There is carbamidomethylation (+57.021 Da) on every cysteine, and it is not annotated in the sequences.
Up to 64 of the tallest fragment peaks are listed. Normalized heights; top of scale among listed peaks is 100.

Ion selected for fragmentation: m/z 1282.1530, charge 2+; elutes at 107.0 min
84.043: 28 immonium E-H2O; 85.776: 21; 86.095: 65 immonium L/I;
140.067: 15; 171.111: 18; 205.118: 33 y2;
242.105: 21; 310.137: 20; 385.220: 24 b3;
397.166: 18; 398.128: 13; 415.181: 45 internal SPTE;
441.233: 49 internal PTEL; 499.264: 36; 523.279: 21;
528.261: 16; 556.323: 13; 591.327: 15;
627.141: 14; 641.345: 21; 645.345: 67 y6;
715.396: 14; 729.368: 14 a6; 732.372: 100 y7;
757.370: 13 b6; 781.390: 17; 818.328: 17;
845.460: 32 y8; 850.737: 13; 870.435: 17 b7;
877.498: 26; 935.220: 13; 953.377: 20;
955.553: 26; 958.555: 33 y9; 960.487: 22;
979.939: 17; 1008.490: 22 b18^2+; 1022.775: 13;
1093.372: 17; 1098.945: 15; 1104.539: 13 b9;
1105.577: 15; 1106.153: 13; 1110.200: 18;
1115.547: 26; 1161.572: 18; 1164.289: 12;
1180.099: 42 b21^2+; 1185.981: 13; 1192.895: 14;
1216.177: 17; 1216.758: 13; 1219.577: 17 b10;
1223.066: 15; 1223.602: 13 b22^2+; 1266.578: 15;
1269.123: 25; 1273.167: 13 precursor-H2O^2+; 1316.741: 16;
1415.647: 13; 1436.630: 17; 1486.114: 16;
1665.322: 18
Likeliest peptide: IRDGEWLYADTDGILISPTELSV, 99%
Molecular formula: C115H179N27O39; Mass error: +2.4 ppm; Intensity explained: 45%; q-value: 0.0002; Observed mass: 2562.291 Da; Order taken from the database: I1-D3, G4-W6, Y8-A9, T11-I14, T19-L21

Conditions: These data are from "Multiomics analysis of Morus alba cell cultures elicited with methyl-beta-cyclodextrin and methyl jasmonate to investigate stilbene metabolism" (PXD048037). Sample source (organism): Morus alba. Lyophilized cells washed, phenol protein extraction, methanol/ammonium acetate precipitation, trypsin digestion, C18 cleanup; Agilent 1290 UHPLC with AdvanceBio Peptide mapping column, 3-40% ACN gradient, 6550 iFunnel Q-TOF, Auto MS/MS top 20, label-free. Digestion protease: trypsin. Fragmentation: CID; instrument: 6550 iFunnel Q-TOF LC/MS.